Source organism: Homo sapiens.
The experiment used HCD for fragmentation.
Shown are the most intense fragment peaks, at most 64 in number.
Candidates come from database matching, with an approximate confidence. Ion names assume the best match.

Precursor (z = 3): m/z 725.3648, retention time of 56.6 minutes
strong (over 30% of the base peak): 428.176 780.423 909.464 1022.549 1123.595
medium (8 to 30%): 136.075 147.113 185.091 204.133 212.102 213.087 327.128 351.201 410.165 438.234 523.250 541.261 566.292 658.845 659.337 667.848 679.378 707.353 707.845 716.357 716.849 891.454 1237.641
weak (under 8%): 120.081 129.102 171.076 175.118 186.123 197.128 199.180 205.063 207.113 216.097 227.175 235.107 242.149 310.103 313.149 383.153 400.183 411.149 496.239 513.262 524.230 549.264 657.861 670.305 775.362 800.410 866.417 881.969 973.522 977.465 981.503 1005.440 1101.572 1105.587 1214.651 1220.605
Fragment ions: y1 (147.11), y2 (204.13), y3 (351.20), y4 (438.23), y5 (566.29), y6 (679.38), y7 (780.42), y8 (909.46), y9 (1022.55), y10 (1123.60), y11 (1237.64), y12 2+ (667.85), y1-H2O (129.10), y2-H2O (186.12), y5-NH3 (549.26), y8-H2O (891.45), y10-H2O (1105.59), y11-NH3 (1220.61), y12-H2O 2+ (658.85), y12-NH3 2+ (659.34), y13-H2O 2+ (716.36), y13-NH3 2+ (716.85), b5-H2O (707.35), b16-NH3 2+ (977.47), internal DP-CO (185.09), internal SF-CO (207.11), internal PN (212.10), internal DP (213.09), internal NT (216.10), internal SF (235.11), internal LQ (242.15), internal PNT (313.15), internal DPN (327.13), internal DPNT (428.18), imm(F) (120.08), imm(Y) (136.08)
Candidate: (ac)-LYSYRDPNTIETLQSFGK - 0.99
Elemental formula: C98H148N24O32 | Calculated monoisotopic mass: 2173.0691 Da | Organism: Homo sapiens